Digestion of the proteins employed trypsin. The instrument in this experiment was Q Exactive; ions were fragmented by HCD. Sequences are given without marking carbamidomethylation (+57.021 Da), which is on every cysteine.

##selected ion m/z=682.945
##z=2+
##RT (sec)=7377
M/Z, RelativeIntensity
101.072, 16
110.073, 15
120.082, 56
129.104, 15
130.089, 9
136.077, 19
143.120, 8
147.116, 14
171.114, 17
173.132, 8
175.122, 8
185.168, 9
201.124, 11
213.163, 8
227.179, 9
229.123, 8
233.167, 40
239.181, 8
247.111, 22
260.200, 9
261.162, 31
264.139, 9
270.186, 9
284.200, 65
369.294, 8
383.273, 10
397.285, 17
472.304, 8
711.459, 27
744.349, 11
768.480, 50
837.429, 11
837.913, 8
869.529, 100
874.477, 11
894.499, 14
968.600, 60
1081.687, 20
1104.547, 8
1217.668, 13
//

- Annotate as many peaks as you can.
  175.12 (y1), 711.46 (y6), 768.48 (y7), 869.53 (y8), 968.60 (y9), 1081.69 (y10), 171.11 (b2), 284.20 (b3), 397.29 (b4), 143.12 (a2), 173.13 (int VT-CO), 185.17 (int LV-CO), 201.12 (int VT), 213.16 (int LV), 227.18 (int LL)

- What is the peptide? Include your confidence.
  {"GLLLVTGPLVLNR": "very high, 99%"}

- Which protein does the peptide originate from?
  Large ribosomal subunit protein eL6 (RPL6, Q02878), residues 171 to 183.

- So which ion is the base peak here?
  Peak m/z 869.529 -> y8: the last 8 residues (TGPLVLNR), charge 1+.

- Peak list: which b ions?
  b2, b3 and b4.